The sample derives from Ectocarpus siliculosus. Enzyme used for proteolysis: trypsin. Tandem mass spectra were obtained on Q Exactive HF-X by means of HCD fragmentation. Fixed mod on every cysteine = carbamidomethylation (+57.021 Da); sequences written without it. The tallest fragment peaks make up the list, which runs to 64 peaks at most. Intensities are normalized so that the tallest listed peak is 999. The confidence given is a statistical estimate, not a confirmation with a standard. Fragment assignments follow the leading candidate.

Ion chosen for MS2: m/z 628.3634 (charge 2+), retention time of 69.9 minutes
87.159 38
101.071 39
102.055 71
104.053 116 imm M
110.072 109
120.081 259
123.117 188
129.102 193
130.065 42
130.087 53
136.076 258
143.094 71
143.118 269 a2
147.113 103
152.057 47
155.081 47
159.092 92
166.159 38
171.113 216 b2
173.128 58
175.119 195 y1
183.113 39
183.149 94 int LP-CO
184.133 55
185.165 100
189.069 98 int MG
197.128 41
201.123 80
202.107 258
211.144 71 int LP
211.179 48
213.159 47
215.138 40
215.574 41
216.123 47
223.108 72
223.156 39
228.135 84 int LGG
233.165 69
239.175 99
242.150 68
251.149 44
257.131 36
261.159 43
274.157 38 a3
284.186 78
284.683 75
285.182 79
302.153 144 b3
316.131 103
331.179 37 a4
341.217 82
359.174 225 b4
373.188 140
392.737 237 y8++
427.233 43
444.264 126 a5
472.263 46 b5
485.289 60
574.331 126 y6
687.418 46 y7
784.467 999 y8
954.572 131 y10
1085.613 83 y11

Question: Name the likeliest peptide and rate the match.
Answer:
  AVMGLPLGGTALR (99%)

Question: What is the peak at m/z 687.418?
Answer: At m/z 687.418: y7, corresponding to the last 7 residues (LGGTALR), charge 1+.

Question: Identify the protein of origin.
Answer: phosphoribosylaminoimidazole carboxylase (Esi_0117_0013, D7FI27), residues 279 to 291.